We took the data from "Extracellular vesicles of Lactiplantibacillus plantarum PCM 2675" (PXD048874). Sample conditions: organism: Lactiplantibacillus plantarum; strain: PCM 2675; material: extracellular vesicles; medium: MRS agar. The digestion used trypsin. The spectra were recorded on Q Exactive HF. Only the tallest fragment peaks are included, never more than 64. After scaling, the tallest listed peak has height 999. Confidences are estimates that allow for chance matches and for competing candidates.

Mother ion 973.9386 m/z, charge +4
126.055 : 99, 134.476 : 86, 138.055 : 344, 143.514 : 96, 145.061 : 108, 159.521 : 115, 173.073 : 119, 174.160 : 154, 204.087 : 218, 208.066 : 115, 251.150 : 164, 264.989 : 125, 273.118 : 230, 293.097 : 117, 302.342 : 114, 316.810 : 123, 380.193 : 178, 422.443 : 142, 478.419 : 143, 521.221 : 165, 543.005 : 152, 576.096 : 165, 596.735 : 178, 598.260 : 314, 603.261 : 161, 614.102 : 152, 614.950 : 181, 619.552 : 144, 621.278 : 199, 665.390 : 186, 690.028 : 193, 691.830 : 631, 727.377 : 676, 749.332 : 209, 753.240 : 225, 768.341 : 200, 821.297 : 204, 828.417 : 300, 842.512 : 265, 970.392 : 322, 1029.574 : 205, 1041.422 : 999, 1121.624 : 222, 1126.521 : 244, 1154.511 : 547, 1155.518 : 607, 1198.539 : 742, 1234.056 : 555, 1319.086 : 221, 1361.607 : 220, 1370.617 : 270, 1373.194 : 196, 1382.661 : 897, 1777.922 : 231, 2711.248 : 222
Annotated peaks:
- 145.06: int(SG)
- 251.15: b2
- 273.12: int(SGQ)
- 380.19: b3
- 521.22: b8++
- 598.26: b4
- 621.28: b10++
- 691.83: y13++
- 727.38: y7
- 749.33: b13++
- 828.42: y8
- 970.39: b7
- 1041.42: b8
- 1126.52: y21++
- 1154.51: b9
- 1155.52: b9 M+1
- 1198.54: y23++
- 1234.06: y24++
- 1361.61: y27-NH3++
- 1382.66: y13
Suggested sequence: LHEW(diox)DQEALSGQASGGNDNNQVQPDQDVTPTSGTHK (confidence 40%)